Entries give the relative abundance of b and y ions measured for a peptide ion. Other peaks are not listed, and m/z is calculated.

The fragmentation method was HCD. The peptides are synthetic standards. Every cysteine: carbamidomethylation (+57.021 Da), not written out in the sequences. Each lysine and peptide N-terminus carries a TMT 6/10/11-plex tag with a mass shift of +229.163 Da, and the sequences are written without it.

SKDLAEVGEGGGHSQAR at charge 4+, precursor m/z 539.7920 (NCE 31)
  175.119; 6 "y1"
  246.156; 2 "y2"
  299.656; 22 "y5++"
  328.167; 7 "y6++"
  356.678; 13 "y7++"
  374.215; 7 "y3"
  385.189; 52 "y8++"
  395.247; 29 "b3++"
  449.710; 5 "y9++"
  451.789; 11 "b4++"
  461.247; 41 "y4"
  478.221; 13 "y10++"
  487.308; 28 "b5++"
  527.755; 5 "y11++"
  551.829; 100 "b6++"
  565.974; 13 "b13+++"
  594.984; 7 "b14+++"
  598.306; 9 "y5"
  601.363; 35 "b7++"
  629.874; 60 "b8++"
  637.671; 5 "b15+++"
  655.327; 10 "y6"
  661.350; 7 "b16+++"
  684.337; 2 "y14++"
  694.395; 45 "b9++"
  712.349; 11 "y7"
  722.906; 13 "b10++"
  751.417; 16 "b11++"
  769.370; 28 "y8"
  779.927; 35 "b12++"
  898.413; 5 "y9"
  955.434; 17 "y10"
  1054.502; 4 "y11"

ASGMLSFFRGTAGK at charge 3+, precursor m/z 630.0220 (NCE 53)
  301.207; 55 "b1"
  376.276; 28 "y1"
  388.239; 33 "b2"
  433.297; 36 "y2"
  445.261; 100 "b3"
  504.334; 22 "y3"
  576.301; 98 "b4"
  605.382; 7 "y4"
  662.403; 19 "y5"
  689.385; 34 "b5"
  776.417; 25 "b6"
  923.486; 3 "b7"

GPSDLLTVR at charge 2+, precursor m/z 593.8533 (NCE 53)
  175.119; 53 "y1"
  274.187; 8 "y2"
  287.192; 18 "b1"
  375.235; 4 "y3"
  384.244; 1 "b2"
  471.276; 6 "b3"
  488.319; 4 "y4"
  586.303; 100 "b4"
  601.403; 13 "y5"
  699.387; 14 "b5"
  803.462; 1 "y7"
  812.472; 2 "b6"

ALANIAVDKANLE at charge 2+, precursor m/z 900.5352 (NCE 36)
  301.207; 100 "b1"
  414.291; 65 "b2"
  485.328; 49 "b3"
  599.371; 100 "b4"
  677.927; 38 "b9++"
  712.456; 49 "b5"
  713.445; 46 "b10++"
  770.467; 87 "b11++"
  783.493; 36 "b6"
  803.482; 63 "y5"
  827.009; 29 "b12++"
  882.561; 24 "b7"
  918.509; 29 "y6"
  997.588; 35 "b8"
  1017.578; 15 "y7"
  1088.615; 30 "y8"
  1201.699; 20 "y9"
  1315.742; 13 "y10"
  1386.779; 16 "y11"